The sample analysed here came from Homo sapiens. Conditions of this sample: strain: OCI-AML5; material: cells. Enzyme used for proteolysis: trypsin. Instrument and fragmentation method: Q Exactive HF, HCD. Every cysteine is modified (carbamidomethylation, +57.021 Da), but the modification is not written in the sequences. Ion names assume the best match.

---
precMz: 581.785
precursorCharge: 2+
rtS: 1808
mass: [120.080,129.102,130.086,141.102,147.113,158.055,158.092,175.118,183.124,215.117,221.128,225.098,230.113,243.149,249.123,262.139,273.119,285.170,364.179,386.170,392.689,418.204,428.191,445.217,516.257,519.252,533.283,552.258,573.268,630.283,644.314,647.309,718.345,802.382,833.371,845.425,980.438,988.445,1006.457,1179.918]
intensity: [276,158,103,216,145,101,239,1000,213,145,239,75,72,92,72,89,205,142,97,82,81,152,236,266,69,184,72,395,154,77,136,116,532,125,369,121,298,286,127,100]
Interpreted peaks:
175.118: y1
418.204: y4
519.252: y5
647.309: y6
718.345: y7
833.371: y8
980.438: y9
183.124: b1
445.217: b3
516.257: b4
644.314: b5
802.382: b7
988.445: b9
158.092: y1-NH3
273.119: y2-NH3
630.283: y6-NH3
428.191: b3-NH3
364.179: b6-H2O^2
392.689: b7-H2O^2
573.268: p-NH3^2
230.113: int. QT
120.080: imm. F
What it could be:
  [Delta:H(2)C(2)]-RFDAQTGADR: 90%
Modified residues: an acetaldehyde adduct on the N-terminus | Calculated mass: 1161.5527 Da | Explained intensity: 68% | Cleavages seen: 8 of 9 | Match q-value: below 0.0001 | Measured neutral mass: 1161.555 Da | Residues the ladder does not order: A8-D9